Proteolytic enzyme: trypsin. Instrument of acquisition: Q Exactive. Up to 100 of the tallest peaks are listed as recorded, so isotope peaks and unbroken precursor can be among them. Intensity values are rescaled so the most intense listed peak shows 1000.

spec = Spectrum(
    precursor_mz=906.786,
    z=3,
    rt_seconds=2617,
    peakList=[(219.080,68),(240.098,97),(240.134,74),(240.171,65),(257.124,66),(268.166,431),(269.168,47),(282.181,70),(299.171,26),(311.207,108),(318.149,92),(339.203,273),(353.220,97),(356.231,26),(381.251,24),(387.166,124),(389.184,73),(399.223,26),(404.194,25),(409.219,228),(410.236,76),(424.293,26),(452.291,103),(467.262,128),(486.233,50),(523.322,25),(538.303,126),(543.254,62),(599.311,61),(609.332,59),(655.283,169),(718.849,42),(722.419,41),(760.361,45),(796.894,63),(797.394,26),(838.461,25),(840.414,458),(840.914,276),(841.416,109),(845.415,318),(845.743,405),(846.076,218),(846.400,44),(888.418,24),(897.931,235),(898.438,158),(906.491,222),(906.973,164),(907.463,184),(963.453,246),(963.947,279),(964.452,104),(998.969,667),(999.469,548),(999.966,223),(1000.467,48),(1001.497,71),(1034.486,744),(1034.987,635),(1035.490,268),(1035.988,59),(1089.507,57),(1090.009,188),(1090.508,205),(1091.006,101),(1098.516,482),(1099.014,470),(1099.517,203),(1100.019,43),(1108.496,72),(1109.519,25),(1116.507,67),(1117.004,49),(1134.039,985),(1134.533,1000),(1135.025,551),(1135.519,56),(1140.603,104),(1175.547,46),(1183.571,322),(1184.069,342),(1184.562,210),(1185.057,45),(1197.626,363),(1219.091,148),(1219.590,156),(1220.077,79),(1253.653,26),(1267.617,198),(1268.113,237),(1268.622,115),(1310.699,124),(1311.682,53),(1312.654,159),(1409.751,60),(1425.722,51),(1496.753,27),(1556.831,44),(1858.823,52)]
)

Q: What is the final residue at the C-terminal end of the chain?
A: Arginine (R)

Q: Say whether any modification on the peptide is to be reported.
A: No modification to report.

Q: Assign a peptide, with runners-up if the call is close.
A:
- IAPAVAQAAMDSGVATRPIQDMDAYR, 0.99

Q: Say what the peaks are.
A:
409.219  y3
655.283  y5
1108.496  y9
718.849  y12(2+)
796.894  y14(2+)
840.414  y15(2+)
897.931  y16(2+)
963.453  y17(2+)
998.969  y18(2+)
1034.486  y19(2+)
1098.516  y20(2+)
1134.039  y21(2+)
1219.091  y23(2+)
1267.617  y24(2+)
845.415  y24(3+)
282.181  b3
353.220  b4
452.291  b5
523.322  b6
722.419  b8
1183.571  b13
1089.507  y20-H2O(2+)
1090.009  y20-NH3(2+)
1109.519  b12-NH3
424.293  a5
240.134  internal APA
268.166  internal PAV
299.171  internal VAQ
339.203  internal PIQ
467.262  internal PAVAQ
538.303  internal PAVAQA
269.168  internal PAV iso1
797.394  y14(2+) iso1
840.914  y15(2+) iso1
841.416  y15(2+) iso2
845.743  y24(3+) iso1
846.076  y24(3+) iso2
898.438  y16(2+) iso1
963.947  y17(2+) iso1
964.452  y17(2+) iso2
999.469  y18(2+) iso1
999.966  y18(2+) iso2
1000.467  y18(2+) iso3
1034.987  y19(2+) iso1
1035.490  y19(2+) iso2
1035.988  y19(2+) iso3
1090.508  y20-NH3(2+) iso1
1091.006  y20-NH3(2+) iso2
1099.014  y20(2+) iso1
1099.517  y20(2+) iso2
1100.019  y20(2+) iso3
1134.533  y21(2+) iso1
1135.025  y21(2+) iso2
1135.519  y21(2+) iso3
1219.590  y23(2+) iso1
1268.113  y24(2+) iso1
1268.622  y24(2+) iso2